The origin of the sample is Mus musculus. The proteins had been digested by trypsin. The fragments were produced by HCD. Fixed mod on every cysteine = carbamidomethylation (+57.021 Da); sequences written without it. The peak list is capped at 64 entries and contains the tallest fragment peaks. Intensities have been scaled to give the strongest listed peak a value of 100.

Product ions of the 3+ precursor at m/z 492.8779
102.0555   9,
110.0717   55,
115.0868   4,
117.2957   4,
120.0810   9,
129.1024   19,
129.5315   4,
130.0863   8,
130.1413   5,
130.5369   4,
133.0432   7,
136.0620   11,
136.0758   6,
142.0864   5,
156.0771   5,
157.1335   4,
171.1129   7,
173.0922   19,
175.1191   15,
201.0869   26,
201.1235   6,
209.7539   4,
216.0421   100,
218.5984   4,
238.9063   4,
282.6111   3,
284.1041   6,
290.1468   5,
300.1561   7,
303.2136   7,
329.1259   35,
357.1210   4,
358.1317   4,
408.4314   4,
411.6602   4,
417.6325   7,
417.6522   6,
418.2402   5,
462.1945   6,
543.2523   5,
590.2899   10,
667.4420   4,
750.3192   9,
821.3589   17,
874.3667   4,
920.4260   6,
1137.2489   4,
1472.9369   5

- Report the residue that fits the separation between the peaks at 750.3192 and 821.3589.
  The distance between the peaks is 71.0397, which fits the residue mass of alanine (A), 71.0371.

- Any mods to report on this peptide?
  Yes, report phosphorylation on Y1.

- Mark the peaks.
  immonium E	102.0555
y1-H2O	129.1024
y1-NH3	130.0863
immonium C(cam)	133.0432
immonium Y	136.0758
internal VA	171.1129
internal AE-CO	173.0922
internal AE	201.0869
a1	216.0421
internal AEV	300.1561
y2	303.2136
a2	329.1259
b2	357.1210
y3	418.2402
y5	590.2899
y6	750.3192
y7	821.3589
y8	920.4260

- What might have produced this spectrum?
  1) Y[Phospho]LAEVACGDDRK	99%